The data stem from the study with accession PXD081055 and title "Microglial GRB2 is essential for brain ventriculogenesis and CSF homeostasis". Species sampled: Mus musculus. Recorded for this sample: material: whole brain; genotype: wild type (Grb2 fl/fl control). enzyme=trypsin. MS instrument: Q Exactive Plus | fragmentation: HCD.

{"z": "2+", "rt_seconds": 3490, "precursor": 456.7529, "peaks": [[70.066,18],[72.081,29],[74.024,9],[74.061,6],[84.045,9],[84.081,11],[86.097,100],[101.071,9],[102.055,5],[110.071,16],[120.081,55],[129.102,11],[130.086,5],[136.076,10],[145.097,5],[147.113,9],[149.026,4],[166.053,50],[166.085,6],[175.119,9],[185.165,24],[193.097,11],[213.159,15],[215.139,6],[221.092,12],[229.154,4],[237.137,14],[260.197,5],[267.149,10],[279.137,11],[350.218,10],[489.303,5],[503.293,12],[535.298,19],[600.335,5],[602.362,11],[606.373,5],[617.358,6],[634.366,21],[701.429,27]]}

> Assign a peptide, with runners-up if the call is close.
VHIGQVIM[Oxidation]
Estimated confidence: 99%

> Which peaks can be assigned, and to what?
y1 (166.053), y2 (279.137), b2 (237.137), b3 (350.218), b5 (535.298), b6 (634.366), y1-64 (102.055), y2-64 (215.139), a6 (606.373), int. VI-28 (185.165), int. VI (213.159), Imm-V (72.081), Imm-Q-17 (84.045), Imm-L/I (86.097), Imm-Q (101.071), Imm-H (110.071)

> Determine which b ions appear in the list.
b2, b3, b5 and b6.

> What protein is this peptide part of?
Large ribosomal subunit protein uL16-like (Rpl10l, P86048), residues 129 to 136 (not unique: other genes encoding it, 2).

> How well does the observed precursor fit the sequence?
We calculate m/z 456.7522, so the error is +1.5 ppm.